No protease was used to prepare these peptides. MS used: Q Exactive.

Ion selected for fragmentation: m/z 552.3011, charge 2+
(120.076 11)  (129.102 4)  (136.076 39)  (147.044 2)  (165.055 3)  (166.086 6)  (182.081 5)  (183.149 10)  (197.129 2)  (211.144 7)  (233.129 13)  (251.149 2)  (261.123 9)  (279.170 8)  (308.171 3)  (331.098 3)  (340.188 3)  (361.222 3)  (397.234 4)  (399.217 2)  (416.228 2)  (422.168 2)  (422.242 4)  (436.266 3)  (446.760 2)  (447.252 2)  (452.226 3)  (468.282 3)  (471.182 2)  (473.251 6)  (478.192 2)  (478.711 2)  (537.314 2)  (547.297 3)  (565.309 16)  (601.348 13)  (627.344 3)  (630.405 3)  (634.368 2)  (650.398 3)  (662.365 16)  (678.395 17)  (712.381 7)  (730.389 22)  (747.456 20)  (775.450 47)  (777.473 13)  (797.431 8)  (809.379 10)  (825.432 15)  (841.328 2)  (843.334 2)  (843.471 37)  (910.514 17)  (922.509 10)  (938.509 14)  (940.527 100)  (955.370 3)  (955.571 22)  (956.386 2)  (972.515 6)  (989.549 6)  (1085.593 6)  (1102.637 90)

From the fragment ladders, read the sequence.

Precursor at m/z 552.3011 and 2+, hence neutral mass 1102.588 Da.

y ladder from the C-terminus, baseline water + proton = 19.018:
y1 166.086: +147.068 = F
y2 279.170: +113.084 = L/I
y3 416.228: +137.058 = H
y4 473.251: +57.023 = G
y5 601.348: +128.097 = K
y6 730.389: +129.041 = E
y7 843.471: +113.082 = L/I
y8 940.527: +97.056 = P
Mass difference, last y ion to MH+: 163.07 = Y

The b series goes from the N-terminus, and its starting value is a proton (1.007):
b2 261.123: +260.116 = perhaps L/I + M(+15.99), or P + Y (order unknown)
b? 825.432: +564.309 = a gap (residues unknown)
b? 938.509: +113.077 = L/I
Difference between MH+ less water and the last b ion: 147.08 = F

Record: peptide YPLEKGHLF, matched; mass 1102.581 Da, calculated. The mass differences alone cannot distinguish L from I.

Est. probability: 99%
Ion assignments: 166.086 y1 | 279.170 y2 | 416.228 y3 | 473.251 y4 | 601.348 y5 | 730.389 y6 | 843.471 y7 | 422.242 y7++ | 940.527 y8 | 261.123 b2 | 825.432 b7 | 938.509 b8 | 712.381 y6-H2O | 922.509 y8-H2O | 233.129 a2 | 797.431 a7 | 910.514 a8 | 183.149 int(PL-CO) | 211.144 int(PL) | 251.149 int(HL) | 308.171 int(GHL) | 340.188 int(PLE) | 436.266 int(KGHL) | 452.226 int(EKGH) | 468.282 int(PLEK) | 662.365 int(PLEKGH) | 136.076 immonium Y